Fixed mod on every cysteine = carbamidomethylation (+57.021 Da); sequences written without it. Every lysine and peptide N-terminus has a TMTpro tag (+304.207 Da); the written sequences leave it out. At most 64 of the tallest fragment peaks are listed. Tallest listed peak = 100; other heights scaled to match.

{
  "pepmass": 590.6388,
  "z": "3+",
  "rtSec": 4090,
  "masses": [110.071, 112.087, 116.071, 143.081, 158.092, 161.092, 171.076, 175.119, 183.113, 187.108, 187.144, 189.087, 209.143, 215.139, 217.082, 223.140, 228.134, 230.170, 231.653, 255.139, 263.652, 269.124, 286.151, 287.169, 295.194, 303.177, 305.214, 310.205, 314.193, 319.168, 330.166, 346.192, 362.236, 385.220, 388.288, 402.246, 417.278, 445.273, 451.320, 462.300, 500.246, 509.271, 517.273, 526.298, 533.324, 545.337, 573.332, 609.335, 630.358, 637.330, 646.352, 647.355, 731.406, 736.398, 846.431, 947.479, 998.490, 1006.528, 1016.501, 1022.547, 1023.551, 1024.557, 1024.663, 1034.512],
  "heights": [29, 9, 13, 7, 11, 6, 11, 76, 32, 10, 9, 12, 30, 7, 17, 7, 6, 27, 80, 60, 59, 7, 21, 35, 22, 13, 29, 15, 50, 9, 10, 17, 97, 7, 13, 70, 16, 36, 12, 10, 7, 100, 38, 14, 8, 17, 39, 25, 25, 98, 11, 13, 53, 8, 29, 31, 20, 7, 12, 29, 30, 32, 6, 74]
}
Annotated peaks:
y(1) +R	175.119
y(2) +Q	303.177
y(3) +V	402.246
y(4) +D	517.273
y(5) +L	630.358
y(6) +T	731.406
y(7) +D	846.431
y(8) +T	947.479
y(9) +S	1034.512
b(1) +G	362.236
b(2) +M(ox)	509.271
b(3) +Q	637.330
b(4) +V	736.398
y(1)-NH3	158.092
y(2)-NH3	286.151
y(3)-NH3	385.220
y(4)-NH3	500.246
y(9)-H2O	1016.501
b(2)-CH4SO	445.273
b(3)-CH4SO	573.332
a(3)	609.335
internal ST-CO	161.092
internal ST-H2O	171.076
internal VS	187.108
internal TL-CO	187.144
internal ST	189.087
internal TL	215.139
internal TD	217.082
internal QV	228.134
internal DTL	330.166
imm R-NH3	112.087
intact tag	305.214
Candidates, best first:
1. GM(ox)QVSTDTLDVQR | 99%
Theoretical neutral mass: 1768.8950 Da
Precursor mass error: -0.2 ppm
Explained intensity: 57%
Protein: Nebulette (NEBL, O76041)
Protein positions: 498-510
Order taken from the database: none

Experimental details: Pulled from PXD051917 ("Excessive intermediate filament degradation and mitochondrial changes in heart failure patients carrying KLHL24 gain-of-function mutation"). The biological source of the sample is Homo sapiens. Digestion protease: trypsin. Fragmentation was carried out by HCD, with Orbitrap Exploris 480 as the instrument.